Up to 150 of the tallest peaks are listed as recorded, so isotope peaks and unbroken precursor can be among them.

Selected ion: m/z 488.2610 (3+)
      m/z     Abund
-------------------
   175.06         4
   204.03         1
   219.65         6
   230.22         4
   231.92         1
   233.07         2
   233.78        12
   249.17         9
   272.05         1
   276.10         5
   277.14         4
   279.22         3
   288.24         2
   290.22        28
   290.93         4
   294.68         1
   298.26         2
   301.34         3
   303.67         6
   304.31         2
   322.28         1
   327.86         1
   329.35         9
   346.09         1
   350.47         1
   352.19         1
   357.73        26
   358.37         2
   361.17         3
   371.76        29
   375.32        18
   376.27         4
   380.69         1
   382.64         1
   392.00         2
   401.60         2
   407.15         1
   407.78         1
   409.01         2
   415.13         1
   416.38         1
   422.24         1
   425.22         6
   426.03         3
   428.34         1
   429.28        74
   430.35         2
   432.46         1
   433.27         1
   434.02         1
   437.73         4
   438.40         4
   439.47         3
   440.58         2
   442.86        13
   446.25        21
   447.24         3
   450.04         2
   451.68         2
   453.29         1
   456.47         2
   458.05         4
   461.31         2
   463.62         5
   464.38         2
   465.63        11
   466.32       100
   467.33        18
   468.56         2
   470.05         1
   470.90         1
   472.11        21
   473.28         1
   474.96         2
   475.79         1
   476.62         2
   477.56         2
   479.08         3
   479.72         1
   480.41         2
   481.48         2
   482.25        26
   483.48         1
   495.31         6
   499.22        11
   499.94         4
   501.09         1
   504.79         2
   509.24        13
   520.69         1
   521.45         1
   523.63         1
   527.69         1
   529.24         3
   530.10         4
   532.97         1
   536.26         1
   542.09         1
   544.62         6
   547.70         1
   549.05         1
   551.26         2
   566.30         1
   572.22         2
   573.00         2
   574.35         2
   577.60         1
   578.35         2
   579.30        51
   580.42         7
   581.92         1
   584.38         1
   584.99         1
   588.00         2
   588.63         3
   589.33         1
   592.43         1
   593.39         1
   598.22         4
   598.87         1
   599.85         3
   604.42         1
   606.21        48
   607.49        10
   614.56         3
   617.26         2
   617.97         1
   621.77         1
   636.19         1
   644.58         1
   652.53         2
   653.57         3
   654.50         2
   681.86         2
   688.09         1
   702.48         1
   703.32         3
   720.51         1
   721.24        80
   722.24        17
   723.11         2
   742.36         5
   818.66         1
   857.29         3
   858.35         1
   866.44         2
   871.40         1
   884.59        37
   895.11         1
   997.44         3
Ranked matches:
1. (tmt)-VHLYDC(cam)ASLR (confidence 99%)
Modified residues: a TMT 6/10/11-plex tag on the N-terminus and carbamidomethylation on C6; Formula: C61[13C]4H104N17[15N]O18S; Monoisotopic mass: 1461.7601 Da; Precursor error: +0.7 ppm; Intensity explained: 67%; Bonds covered: 9 of 9; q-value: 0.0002; Protein: WD-40 repeat protein (PAPYR_7682, A0ABQ8UCF2); Location: 492-501; Taxon: Paratrimastix pyriformis; Precursor neutral mass: 1461.761 Da
Marked peaks: 175.06 y(1), 233.78 b(2)++, 288.24 y(2), 290.22 b(3)++, 303.67 y(5)++, 329.35 b(1), 361.17 y(6)++, 371.76 b(4)++, 375.32 y(3), 376.27 y(3) isotope, 429.28 b(5)++, 442.86 y(7)++, 446.25 y(4), 447.24 y(4) isotope, 466.32 b(2), 467.33 b(2) isotope, 482.25 p-H2O+++, 499.22 y(8)++, 509.24 b(6)++, 579.30 b(3), 580.42 b(3) isotope, 606.21 y(5), 721.24 y(6), 722.24 y(6) isotope, 742.36 b(4), 884.59 y(7), 997.44 y(8)

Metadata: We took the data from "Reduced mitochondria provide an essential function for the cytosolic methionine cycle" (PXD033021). The sample originates from Paratrimastix pyriformis. Experimental condition: material: cells; tmt channels: differential centrifugation subcellular fractions (LOPIT). Proteolysis: trypsin. For these measurements the instrument was Orbitrap Fusion and fragmentation was done by CID. Fragments were measured at unit resolution, so match them within 0.5 m/z.